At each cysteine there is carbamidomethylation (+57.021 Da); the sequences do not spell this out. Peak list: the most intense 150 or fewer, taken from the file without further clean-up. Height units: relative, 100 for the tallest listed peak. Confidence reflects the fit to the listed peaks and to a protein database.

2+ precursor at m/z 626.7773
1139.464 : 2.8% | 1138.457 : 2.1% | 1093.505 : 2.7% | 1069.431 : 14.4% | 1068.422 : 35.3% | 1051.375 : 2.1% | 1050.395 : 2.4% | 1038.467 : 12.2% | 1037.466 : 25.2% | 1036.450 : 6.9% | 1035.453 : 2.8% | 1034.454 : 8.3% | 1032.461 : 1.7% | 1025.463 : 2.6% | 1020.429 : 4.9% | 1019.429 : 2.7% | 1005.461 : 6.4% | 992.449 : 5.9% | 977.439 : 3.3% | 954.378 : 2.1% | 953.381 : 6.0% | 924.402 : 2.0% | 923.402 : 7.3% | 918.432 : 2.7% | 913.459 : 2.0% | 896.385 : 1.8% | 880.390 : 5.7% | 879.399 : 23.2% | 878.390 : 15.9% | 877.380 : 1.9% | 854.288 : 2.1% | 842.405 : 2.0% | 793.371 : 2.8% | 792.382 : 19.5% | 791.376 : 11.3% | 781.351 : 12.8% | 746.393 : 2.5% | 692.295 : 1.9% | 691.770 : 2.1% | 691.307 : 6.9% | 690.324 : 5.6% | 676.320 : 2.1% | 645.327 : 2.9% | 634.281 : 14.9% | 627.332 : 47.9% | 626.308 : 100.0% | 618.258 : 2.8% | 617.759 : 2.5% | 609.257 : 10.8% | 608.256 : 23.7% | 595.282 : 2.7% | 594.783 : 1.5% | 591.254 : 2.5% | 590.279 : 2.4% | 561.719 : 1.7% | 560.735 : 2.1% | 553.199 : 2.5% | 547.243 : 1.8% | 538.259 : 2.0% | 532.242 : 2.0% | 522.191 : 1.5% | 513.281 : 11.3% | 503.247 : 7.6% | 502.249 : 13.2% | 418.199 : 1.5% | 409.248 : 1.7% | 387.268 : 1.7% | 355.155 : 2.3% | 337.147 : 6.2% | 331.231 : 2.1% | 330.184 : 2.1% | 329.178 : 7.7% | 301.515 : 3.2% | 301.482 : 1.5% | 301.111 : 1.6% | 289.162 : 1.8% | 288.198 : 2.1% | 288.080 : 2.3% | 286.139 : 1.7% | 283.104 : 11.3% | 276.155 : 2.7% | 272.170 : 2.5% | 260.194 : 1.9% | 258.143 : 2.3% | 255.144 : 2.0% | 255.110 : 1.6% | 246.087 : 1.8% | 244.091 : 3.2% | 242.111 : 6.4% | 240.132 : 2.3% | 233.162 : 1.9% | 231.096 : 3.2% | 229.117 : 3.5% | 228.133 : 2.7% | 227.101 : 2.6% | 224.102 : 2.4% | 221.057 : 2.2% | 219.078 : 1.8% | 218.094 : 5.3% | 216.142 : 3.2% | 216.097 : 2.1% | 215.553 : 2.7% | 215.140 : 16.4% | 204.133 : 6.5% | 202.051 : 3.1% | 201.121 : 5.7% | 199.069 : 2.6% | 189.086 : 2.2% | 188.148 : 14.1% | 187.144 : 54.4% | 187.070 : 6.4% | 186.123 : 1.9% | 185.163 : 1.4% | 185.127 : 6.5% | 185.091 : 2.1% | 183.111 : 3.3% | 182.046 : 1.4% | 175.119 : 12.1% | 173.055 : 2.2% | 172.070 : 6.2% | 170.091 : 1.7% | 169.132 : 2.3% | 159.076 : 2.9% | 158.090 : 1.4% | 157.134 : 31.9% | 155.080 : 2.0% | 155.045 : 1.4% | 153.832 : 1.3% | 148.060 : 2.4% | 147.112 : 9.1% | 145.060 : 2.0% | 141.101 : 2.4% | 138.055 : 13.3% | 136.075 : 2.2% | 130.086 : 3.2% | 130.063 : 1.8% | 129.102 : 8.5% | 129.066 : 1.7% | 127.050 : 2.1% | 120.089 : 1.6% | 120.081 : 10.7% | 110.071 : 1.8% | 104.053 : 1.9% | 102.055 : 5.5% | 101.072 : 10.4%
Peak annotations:
- 175.119: y1
- 289.162: y2
- 418.199: y3
- 547.243: y4
- 634.281: y5
- 781.351: y6
- 896.385: y7
- 953.381: y8
- 1068.422: y9
- 591.254: y10++
- 185.127: b2
- 158.090: y1-NH3
- 1050.395: y9-H2O
- 1051.375: y9-NH3
- 157.134: a2
- 617.759: parent-H2O++
- 618.258: parent-NH3++
- 286.139: internal LDG
- 288.080: internal DGD
- 102.055: Imm-E
- 120.081: Imm-F
- 954.378: y8 isotope
- 1069.431: y9 isotope
Call: ALDGDFSEENR [almost certain]
Formula: C51H77N15O22
Theoretical neutral mass: 1251.5368 Da
Precursor error: +2.6 ppm
Bond coverage: 10 of 10
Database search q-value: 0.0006
Observed mass: 1251.540 Da
Order taken from the database: none

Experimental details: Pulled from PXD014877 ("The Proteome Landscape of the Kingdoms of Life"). Sample details: organism: Gallus gallus; fraction: high-pH fraction 7. The proteins underwent trypsin digestion. Run on Q Exactive, fragmented with HCD.